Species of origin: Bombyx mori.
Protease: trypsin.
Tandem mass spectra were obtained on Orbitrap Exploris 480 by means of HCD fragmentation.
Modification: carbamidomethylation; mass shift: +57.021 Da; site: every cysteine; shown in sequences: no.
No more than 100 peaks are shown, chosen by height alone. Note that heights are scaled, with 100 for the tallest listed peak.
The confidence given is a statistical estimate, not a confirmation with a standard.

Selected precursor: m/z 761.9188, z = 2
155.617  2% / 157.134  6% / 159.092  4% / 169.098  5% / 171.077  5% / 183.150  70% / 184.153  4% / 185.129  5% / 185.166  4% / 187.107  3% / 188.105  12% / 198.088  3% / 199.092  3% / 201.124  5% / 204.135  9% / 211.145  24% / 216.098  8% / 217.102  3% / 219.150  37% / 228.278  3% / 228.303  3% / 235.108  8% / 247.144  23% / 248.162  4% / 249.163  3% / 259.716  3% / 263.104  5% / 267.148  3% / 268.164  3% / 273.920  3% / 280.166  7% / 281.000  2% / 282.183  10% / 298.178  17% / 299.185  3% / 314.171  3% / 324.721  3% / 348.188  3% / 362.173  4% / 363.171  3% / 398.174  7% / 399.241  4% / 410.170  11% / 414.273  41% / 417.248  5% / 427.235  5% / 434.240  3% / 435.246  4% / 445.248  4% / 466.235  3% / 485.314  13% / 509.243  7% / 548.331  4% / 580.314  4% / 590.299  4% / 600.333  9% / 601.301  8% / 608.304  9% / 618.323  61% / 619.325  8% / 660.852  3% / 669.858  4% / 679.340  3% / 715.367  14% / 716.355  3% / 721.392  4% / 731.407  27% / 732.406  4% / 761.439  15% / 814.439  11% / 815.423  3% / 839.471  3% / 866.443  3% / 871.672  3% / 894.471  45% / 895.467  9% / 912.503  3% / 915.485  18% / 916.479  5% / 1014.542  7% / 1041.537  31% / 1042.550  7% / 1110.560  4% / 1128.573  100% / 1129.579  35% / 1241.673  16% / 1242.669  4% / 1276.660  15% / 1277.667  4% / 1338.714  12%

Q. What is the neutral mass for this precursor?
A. Neutral mass = 2 × (m/z − 1.00728) = 1521.823 Da.

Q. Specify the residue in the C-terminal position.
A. Arginine [R].

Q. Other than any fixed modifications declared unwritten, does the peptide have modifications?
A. No modification to report.

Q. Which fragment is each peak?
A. 618.323 [y(6)], 731.407 [y(7)], 894.471 [y(8)], 1041.537 [y(9)], 1128.573 [y(10)], 1338.714 [y(12)], 669.858 [y(12)^2], 185.129 [b(2)], 282.183 [b(3)], 601.301 [y(6)-NH3], 1110.560 [y(10)-H2O], 660.852 [y(12)-H2O^2], 157.134 [a(2)], 280.166 [int. PIS-H2O], 298.178 [int. PIS], 398.174 [int. SFY], 445.248 [int. PISF], 721.392 [int. PISFYL], 619.325 [y(6)+i], 732.406 [y(7)+i], 895.467 [y(8)+i], 1042.550 [y(9)+i]

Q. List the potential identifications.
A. IAPISFYLPASTSR [secure]
Probable second peptide in the scan: VFFDVTVDDAPLGK, charge 2, m/z 761.89; its peaks: 204.135 [y(2)], 247.144 [b(2)], 414.273 [y(4)], 485.314 [y(5)], 509.243 [b(4)], 600.333 [y(6)], 715.367 [y(7)], 814.439 [y(8)], 915.485 [y(9)], 1129.579 [y(11)]